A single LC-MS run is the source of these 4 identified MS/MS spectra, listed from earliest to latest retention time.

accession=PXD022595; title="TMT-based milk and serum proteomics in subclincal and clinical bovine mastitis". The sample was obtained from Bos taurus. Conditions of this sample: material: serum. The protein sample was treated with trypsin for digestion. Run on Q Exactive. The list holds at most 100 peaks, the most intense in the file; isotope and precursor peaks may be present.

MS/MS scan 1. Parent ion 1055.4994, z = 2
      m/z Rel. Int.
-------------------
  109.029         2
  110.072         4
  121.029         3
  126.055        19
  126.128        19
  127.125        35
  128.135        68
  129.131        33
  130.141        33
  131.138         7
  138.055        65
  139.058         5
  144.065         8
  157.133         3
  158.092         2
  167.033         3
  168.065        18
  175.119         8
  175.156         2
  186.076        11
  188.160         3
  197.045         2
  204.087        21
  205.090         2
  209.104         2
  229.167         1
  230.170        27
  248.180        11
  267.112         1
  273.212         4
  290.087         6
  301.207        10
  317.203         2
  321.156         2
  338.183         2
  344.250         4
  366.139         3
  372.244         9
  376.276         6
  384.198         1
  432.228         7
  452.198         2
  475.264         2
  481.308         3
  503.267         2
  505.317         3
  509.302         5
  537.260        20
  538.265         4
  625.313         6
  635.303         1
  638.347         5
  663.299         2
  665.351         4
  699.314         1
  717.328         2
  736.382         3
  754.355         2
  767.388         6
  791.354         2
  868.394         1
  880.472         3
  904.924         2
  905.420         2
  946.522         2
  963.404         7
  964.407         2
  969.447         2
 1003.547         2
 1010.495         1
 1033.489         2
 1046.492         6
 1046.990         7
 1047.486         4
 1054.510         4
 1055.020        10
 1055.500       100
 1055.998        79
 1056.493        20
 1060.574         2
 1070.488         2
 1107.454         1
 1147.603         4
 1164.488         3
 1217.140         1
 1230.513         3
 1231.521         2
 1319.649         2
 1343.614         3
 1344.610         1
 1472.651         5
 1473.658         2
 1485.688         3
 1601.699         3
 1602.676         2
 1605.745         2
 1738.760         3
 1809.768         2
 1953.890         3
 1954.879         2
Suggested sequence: (+229.16)-SDAC(+57.02)QGDSGGPLAC(+57.02)EK(+229.16) [confident]
PTMs: a TMT 6/10/11-plex tag on the N-terminus, carbamidomethylation on C4, carbamidomethylation on C14 and a TMT 6/10/11-plex tag on K16; Mass error: -1.4 ppm; Backbone bonds with an ion: 13 of 15
Ion assignments:
1055.500  prec 2+
1055.998  prec 2+ iso1
128.135  reporter
127.125  reporter
130.141  reporter
129.131  reporter
230.170  intact tag
1056.493  prec 2+ iso2
126.128  reporter
432.228  b2
1046.990  prec-H2O 2+ iso1
131.138  reporter
963.404  b7
1046.492  prec-H2O 2+
376.276  y1
1147.603  y9
1047.486  prec-H2O 2+ iso2
665.351  y3
736.382  y4
505.317  y2
1164.488  b10
475.264  a3
317.203  b1
1003.547  y7
503.267  b3
791.354  b5
663.299  b4
1060.574  y8
946.522  y6
964.407  b7 iso1
1319.649  y11
635.303  a4
1107.454  b9

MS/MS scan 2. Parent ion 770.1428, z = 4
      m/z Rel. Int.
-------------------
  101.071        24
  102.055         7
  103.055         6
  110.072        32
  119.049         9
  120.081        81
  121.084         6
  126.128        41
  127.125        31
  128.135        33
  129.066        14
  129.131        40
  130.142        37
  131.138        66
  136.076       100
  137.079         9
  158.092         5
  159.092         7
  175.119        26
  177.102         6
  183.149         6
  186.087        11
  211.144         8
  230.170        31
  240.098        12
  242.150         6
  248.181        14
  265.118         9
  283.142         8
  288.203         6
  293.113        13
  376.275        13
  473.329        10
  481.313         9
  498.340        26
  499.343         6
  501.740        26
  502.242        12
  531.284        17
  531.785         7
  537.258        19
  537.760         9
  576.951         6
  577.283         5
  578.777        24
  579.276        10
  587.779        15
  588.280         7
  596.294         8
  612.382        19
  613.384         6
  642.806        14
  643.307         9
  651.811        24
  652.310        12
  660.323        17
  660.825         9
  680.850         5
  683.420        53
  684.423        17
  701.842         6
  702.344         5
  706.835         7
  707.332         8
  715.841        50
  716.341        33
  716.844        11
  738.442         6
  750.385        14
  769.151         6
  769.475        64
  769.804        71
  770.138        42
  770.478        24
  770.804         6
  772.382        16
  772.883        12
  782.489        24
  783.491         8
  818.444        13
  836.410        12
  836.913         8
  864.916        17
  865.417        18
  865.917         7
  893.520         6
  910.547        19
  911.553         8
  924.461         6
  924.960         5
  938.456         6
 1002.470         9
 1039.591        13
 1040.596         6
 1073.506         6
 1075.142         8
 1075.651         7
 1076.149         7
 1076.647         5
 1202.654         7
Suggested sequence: (+229.16)-IYEDHDATQQLQGFYEQVANPLLR [confident]
PTMs: a TMT 6/10/11-plex tag on the N-terminus; Mass error: -1.2 ppm; Backbone bonds with an ion: 18 of 23
Ion assignments:
136.076  immonium Y
120.081  immonium F
131.138  reporter
683.420  y6
715.841  b10 2+
770.138  prec 4+
126.128  reporter
129.131  reporter
130.142  reporter
128.135  reporter
716.341  b10 2+ iso1
110.072  immonium H
127.125  reporter
230.170  intact tag
498.340  y4
501.740  b6 2+
175.119  y1
101.071  immonium Q
578.777  b8-H2O 2+
782.489  y7
651.811  b9 2+
537.258  b7 2+
612.382  y5
910.547  y8
865.417  b13 2+ iso1
684.423  y6 iso1
864.916  b13 2+
772.382  b11 2+
587.779  b8 2+
750.385  b4
642.806  b9-H2O 2+
293.113  YE internal
1039.591  y9
772.883  b11 2+ iso1
652.310  b9 2+ iso1
836.410  b12 2+
502.242  b6 2+ iso1
716.844  b10 2+ iso2
186.087  QG internal
579.276  b8-H2O 2+ iso1
265.118  YE-CO internal
537.760  b7 2+ iso1
481.313  y4-NH3
137.079  immonium Y iso1
1002.470  b6
643.307  b9-H2O 2+ iso1
783.491  y7 iso1
836.913  b12 2+ iso1
283.142  ANP internal
211.144  PL internal
911.553  y8 iso1
707.332  b10-NH3 2+
588.280  b8 2+ iso1
865.917  b13 2+ iso2
706.835  b10-H2O 2+
1202.654  y10
102.055  immonium E
183.149  PL-CO internal
938.456  b14 2+
499.343  y4 iso1
893.520  y8-NH3
121.084  immonium F iso1
288.203  y2
1040.596  y9 iso1
613.384  y5 iso1
242.150  QL internal
1073.506  b7
158.092  y1-NH3

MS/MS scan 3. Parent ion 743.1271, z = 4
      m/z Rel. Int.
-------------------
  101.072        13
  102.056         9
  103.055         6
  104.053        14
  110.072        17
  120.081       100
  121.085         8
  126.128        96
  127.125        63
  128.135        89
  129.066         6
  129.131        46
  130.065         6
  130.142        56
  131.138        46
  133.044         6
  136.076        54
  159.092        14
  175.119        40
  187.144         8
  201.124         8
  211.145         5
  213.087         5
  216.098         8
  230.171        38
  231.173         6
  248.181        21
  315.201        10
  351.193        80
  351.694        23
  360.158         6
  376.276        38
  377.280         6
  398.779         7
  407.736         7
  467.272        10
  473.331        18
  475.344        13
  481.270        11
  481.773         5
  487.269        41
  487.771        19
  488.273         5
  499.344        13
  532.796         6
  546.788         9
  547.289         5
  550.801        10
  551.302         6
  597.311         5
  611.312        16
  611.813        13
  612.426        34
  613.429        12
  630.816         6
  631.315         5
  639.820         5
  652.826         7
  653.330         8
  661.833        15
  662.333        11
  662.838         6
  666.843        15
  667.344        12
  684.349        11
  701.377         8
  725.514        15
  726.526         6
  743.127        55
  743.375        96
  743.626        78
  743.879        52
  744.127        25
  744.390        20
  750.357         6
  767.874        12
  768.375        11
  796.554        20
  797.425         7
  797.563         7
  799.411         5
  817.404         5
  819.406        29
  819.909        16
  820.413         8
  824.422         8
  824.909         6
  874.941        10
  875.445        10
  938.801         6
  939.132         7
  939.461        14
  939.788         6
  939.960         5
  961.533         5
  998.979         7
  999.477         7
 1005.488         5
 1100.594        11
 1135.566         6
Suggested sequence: (+229.16)-AREDIFMETLSDIMDYYK(+229.16)DR [confident]
PTMs: a TMT 6/10/11-plex tag on the N-terminus and a TMT 6/10/11-plex tag on K18; Mass error: +2.6 ppm; Backbone bonds with an ion: 10 of 19
Ion assignments:
120.081  immonium F
126.128  reporter
743.375  prec 4+ iso1
128.135  reporter
351.193  b4 2+
743.626  prec 4+ iso2
127.125  reporter
130.142  reporter
743.127  prec 4+
136.076  immonium Y
743.879  prec 4+ iso3
129.131  reporter
131.138  reporter
487.269  y5 2+
175.119  y1
230.171  intact tag
819.406  b12 2+
351.694  b4 2+ iso1
487.771  y5 2+ iso1
611.312  b8 2+
819.909  b12 2+ iso1
666.843  y8 2+
661.833  b9 2+
104.053  immonium M
939.461  y13 2+
611.813  b8 2+ iso1
667.344  y8 2+ iso1
767.874  y10 2+
481.270  b6 2+
684.349  b4-NH3
662.333  b9 2+ iso1
768.375  y10 2+ iso1
315.201  y3-H2O 2+
874.941  y12 2+
875.445  y12 2+ iso1
102.056  immonium E
546.788  b7 2+
820.413  b12 2+ iso2
701.377  b4
121.085  immonium F iso1
824.422  y11 2+
653.330  b9-NH3 2+
201.124  LS internal
998.979  b15 2+
652.826  b9-H2O 2+
407.736  b5 2+
999.477  b15 2+ iso1
360.158  DIM internal
662.838  b9 2+ iso2
231.173  intact tag iso1
488.273  y5 2+ iso2
961.533  b6
481.773  b6 2+ iso1
939.960  y13 2+ iso1
547.289  b7 2+ iso1

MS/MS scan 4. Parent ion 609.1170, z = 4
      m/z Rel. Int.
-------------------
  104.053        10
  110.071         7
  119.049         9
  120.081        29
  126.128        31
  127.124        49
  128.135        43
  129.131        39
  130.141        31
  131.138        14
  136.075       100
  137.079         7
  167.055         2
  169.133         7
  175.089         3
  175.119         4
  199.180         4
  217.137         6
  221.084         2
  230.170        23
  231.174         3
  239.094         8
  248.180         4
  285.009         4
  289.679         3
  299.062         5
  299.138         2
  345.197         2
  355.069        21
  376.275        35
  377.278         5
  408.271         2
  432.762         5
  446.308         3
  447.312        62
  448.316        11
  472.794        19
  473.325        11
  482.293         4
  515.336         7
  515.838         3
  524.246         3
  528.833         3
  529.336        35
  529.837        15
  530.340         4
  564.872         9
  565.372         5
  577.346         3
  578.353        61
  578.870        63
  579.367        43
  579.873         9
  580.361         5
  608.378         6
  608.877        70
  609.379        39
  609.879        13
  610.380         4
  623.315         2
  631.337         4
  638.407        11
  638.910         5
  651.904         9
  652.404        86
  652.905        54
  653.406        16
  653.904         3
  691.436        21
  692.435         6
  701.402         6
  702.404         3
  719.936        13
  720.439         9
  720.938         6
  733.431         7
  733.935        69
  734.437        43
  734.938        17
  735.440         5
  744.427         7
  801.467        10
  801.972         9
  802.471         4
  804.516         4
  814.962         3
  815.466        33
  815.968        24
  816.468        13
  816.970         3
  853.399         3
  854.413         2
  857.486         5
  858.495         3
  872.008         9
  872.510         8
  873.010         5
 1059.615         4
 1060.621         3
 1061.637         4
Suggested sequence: (+229.16)-DLK(+229.16)ELVFYYLIMAK(+229.16) [confident]
PTMs: a TMT 6/10/11-plex tag on the N-terminus, a TMT 6/10/11-plex tag on K3 and a TMT 6/10/11-plex tag on K14; Mass error: +1.1 ppm; Backbone bonds with an ion: 12 of 13
Ion assignments:
136.075  immonium Y
652.404  b7 2+
733.935  b8 2+
578.870  b6 2+
447.312  y2
578.353  y3
652.905  b7 2+ iso1
127.124  reporter
734.437  b8 2+ iso1
128.135  reporter
579.367  b6 2+ iso1
129.131  reporter
376.275  y1
529.336  b5 2+
815.466  b9 2+
130.141  reporter
126.128  reporter
120.081  immonium F
815.968  b9 2+ iso1
230.170  intact tag
691.436  y4
472.794  b4 2+
734.938  b8 2+ iso2
653.406  b7 2+ iso2
529.837  b5 2+ iso1
131.138  reporter
816.468  b9 2+ iso2
448.316  y2 iso1
104.053  immonium M
579.873  b6 2+ iso2
872.008  b10 2+
872.510  b10 2+ iso1
137.079  immonium Y iso1
692.435  y4 iso1
873.010  b10 2+ iso2
377.278  y1 iso1
735.440  b8 2+ iso3
530.340  b5 2+ iso2
804.516  y5
816.970  b9 2+ iso3
653.904  b7 2+ iso3
231.174  intact tag iso1
289.679  y3 2+
408.271  b3 2+
345.197  b1